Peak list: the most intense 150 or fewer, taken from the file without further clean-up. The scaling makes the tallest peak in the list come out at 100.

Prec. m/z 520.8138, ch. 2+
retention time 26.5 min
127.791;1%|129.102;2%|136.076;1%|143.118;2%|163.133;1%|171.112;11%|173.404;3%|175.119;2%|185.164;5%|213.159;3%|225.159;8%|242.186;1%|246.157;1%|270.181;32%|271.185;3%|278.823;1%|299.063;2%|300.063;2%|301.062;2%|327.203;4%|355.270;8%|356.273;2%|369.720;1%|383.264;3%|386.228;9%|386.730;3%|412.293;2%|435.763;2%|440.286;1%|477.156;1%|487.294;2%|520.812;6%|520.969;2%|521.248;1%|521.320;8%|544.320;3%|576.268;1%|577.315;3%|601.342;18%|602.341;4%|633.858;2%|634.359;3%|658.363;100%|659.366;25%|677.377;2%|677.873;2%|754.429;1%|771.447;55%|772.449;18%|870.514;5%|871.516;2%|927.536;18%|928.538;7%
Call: IGVIGGGQLAR
Assignment confidence: almost certain
Alternatives: none
Modifications: none | Chemical formula: C45H81N15O13 | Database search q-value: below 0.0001 | Species: Ferrimicrobium acidiphilum | Measured neutral mass: 1039.613 Da | Residues whose order the peaks leave open: Q8-L9
Labelled peaks: 143.118 = a2, 171.112 = b2, 175.119 = y1, 185.164 = VI-CO internal, 213.159 = VI internal, 242.186 = a3, 246.157 = y2, 270.181 = b3, 271.185 = b3 13C, 327.203 = GVIG internal, 355.270 = a4, 356.273 = a4 13C, 383.264 = b4, 386.228 = y8++, 386.730 = y8++ 13C, 412.293 = a5, 435.763 = y9++, 440.286 = b5, 487.294 = y4, 520.812 = p++, 544.320 = y5, 601.342 = y6, 602.341 = y6 13C, 658.363 = y7, 659.366 = y7 13C, 754.429 = y8-NH3, 771.447 = y8, 772.449 = y8 13C, 870.514 = y9, 871.516 = y9 13C, 927.536 = y10, 928.538 = y10 13C

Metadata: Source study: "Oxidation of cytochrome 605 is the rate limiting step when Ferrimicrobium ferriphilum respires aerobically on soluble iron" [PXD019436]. The biological source of the sample is Ferrimicrobium acidiphilum DSM 19497. Conditions of this sample: strain: DSM 19497; material: cells. The enzyme used for digestion was trypsin. Mass spectrometer: Orbitrap Fusion. Fragmentation method: HCD.